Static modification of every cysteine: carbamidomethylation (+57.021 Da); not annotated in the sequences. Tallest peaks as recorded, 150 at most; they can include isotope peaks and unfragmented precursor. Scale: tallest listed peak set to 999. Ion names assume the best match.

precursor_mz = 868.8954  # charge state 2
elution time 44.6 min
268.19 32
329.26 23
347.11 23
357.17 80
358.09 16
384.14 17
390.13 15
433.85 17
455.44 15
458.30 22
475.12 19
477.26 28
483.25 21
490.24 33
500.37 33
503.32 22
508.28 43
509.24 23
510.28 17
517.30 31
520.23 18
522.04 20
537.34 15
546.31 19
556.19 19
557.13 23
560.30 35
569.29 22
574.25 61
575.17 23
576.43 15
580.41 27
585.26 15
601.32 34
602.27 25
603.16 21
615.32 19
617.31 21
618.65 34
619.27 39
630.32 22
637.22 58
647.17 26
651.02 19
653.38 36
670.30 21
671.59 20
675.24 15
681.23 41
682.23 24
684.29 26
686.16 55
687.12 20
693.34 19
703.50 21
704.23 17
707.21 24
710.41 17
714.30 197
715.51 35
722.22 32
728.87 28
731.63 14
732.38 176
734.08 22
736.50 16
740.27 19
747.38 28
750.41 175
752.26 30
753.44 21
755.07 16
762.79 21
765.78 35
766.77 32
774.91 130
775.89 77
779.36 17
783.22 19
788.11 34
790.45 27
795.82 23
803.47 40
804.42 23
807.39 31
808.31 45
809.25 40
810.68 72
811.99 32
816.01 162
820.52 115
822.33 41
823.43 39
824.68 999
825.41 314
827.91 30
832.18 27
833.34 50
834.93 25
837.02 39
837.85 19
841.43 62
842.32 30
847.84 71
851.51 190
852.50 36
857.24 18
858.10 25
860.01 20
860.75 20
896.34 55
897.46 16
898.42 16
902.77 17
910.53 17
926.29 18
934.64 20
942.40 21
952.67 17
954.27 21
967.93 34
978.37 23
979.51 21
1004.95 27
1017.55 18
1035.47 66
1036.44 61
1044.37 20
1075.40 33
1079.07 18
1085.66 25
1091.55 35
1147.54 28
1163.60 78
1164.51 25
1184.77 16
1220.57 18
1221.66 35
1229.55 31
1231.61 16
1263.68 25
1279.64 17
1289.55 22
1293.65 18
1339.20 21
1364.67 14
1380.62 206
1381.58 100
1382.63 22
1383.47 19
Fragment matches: y4 357.17 | y5 +C 517.30 | y6 +L 630.32 | y9 +PGG 841.43 | y11 +GH 1035.47 | y12 +Q 1163.60 | b3 +DAC 347.11 | b5 +QV 574.25 | b8 +QGH 896.34 | b13 1380.62 | b15++ +PA 774.91 | b16++ +V 824.68 | b5-NH3 557.13 | b6-H2O 684.29 | y4 M+1 358.09 | b5 M+1 575.17 | y9 M+1 842.32 | b8 M+1 897.46 | y12 M+1 1164.51 | b13 M+1 1381.58
Sequence: DACQVQGHPGGLCPAVA (near certain)
Modifications: only the fixed ones | Monoisotopic mass: 1735.7770 Da | Precursor error: -0.4 ppm | Explained intensity: 31% | Backbone bonds with an ion: 9 of 16 | Protein's organism: Homo sapiens | Measured neutral mass: 1735.776 Da | Specificity: one end was not made by the enzyme | Residues whose order the peaks leave open: D1-C3, Q4-V5, G7-H8, P9-G11, P14-A15

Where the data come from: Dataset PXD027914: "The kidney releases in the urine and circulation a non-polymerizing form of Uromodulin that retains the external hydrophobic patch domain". Sample organism: Homo sapiens. Conditions of this sample: method: Orbitrap Fusion Lumos, chymotrypsin digest, CID. enzyme=chymotrypsin. Which fragmentation method? CID. Fragment m/z values are accurate only to about 0.5.